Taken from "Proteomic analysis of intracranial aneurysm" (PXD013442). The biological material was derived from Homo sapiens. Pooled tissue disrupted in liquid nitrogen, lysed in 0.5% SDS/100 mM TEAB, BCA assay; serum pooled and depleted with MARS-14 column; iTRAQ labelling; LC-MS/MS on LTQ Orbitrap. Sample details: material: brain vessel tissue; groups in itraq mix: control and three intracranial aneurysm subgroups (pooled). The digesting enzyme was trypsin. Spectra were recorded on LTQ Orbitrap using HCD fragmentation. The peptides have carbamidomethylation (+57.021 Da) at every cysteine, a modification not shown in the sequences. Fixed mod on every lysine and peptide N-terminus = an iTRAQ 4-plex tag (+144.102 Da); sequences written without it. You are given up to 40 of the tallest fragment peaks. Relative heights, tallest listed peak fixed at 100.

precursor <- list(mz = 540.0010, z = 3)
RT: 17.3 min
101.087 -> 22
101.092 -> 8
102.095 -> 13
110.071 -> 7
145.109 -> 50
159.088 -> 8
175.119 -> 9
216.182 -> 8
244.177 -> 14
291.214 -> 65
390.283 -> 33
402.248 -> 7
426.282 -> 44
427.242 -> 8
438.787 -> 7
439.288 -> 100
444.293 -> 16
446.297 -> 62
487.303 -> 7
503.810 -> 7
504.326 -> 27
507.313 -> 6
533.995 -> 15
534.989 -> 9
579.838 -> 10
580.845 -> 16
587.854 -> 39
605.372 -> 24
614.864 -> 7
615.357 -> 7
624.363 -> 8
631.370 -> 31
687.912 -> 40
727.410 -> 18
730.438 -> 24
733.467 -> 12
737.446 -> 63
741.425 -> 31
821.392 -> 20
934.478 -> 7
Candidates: no confident match
Observed mass: 1616.981 Da